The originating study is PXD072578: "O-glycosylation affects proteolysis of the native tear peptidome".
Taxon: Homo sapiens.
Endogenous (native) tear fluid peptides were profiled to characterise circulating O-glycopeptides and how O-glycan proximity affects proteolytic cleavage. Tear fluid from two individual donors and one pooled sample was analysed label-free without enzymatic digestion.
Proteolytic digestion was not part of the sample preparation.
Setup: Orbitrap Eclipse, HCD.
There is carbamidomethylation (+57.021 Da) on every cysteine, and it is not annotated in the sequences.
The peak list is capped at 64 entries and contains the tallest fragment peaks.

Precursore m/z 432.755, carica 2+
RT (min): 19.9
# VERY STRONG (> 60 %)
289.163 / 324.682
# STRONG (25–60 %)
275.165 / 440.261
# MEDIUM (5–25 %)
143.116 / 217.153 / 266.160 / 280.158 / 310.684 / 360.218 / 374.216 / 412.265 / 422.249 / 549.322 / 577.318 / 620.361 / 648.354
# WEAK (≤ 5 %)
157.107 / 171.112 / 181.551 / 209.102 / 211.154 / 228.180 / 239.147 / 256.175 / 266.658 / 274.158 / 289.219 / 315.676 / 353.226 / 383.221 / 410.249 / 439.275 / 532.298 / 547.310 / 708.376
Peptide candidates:
- RVPSHAVV (confident, 99%)
Modifications: none; Calculated monoisotopic mass: 863.4977 Da; Bond coverage: 6 of 7; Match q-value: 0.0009; Protein match: Lactotransferrin (LTF, P02788); Location: 268-275; Organism: Homo sapiens; Order not fixed by the main ion series: R1-V2
Fragment annotation:
y2 217.153
b2 256.175
b3 353.226
b4 440.261
b5 577.318
b5^2+ 289.163
b6 648.354
b6^2+ 324.682
b7^2+ 374.216
b2-NH3 239.147
b4-H2O 422.249
b5-H2O^2+ 280.158
b6-H2O^2+ 315.676
a2 228.180
a4 412.265
a5 549.322
a6 620.361
internal AV-CO 143.116
internal AV 171.112
internal HA 209.102